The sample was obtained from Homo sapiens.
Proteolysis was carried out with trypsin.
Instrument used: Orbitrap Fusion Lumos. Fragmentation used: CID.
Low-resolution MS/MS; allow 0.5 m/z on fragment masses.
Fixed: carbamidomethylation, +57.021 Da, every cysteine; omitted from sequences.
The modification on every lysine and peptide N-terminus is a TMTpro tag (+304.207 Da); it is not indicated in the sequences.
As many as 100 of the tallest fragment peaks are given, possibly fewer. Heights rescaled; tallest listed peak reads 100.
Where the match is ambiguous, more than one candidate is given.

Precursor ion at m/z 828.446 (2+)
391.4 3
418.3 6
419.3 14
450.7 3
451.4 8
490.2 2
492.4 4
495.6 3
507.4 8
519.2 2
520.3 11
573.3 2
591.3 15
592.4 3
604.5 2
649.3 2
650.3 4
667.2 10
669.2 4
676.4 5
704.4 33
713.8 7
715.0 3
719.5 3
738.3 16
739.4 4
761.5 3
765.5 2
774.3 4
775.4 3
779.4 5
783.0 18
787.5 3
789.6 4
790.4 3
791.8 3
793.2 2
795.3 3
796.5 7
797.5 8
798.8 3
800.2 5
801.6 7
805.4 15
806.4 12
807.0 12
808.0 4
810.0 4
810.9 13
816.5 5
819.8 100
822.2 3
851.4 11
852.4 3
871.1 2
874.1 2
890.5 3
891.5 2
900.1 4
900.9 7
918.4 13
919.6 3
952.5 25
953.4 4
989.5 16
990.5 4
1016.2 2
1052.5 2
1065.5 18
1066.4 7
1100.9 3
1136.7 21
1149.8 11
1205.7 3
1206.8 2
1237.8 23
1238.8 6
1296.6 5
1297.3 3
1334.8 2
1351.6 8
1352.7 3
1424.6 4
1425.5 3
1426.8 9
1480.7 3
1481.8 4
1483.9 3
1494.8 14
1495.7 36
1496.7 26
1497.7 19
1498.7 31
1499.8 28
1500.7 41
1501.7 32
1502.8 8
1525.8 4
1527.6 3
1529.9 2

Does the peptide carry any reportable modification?
The answer is no.

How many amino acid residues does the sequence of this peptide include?
It has 12 residues.

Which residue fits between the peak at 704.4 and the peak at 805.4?
A difference of 101.0 is observed; it matches threonine (T), residue mass 101.0.

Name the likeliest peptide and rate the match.
NTALTLACFQGR
Match confidence: 0.99

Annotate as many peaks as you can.
- 507.4: y4
- 667.2: y5 +C
- 738.3: y6 +A
- 851.4: y7 +L
- 952.5: y8 +T
- 1065.5: y9 +L
- 1136.7: y10 +A
- 1237.8: y11 +T
- 419.3: b1 +N
- 520.3: b2 +T
- 591.3: b3 +A
- 704.4: b4 +L
- 805.4: b5 +T
- 918.4: b6 +L
- 989.5: b7 +A
- 1149.8: b8 +C
- 1296.6: b9 +F
- 1481.8: b11 +QG
- 490.2: y4-NH3
- 649.3: y5-H2O
- 650.3: y5-NH3
- 573.3: b3-H2O
- 787.5: b5-H2O
- 391.4: a1
- 492.4: a2
- 676.4: a4
- 819.8: p-H2O 2+
- 592.4: b3 13C
- 739.4: y6 13C
- 852.4: y7 13C
- 919.6: b6 13C
- 953.4: y8 13C
- 990.5: b7 13C
- 1066.4: y9 13C
- 1238.8: y11 13C

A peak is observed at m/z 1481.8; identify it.
m/z 1481.8 = b11; the first 11 residues (NTALTLACFQG), charge 1+.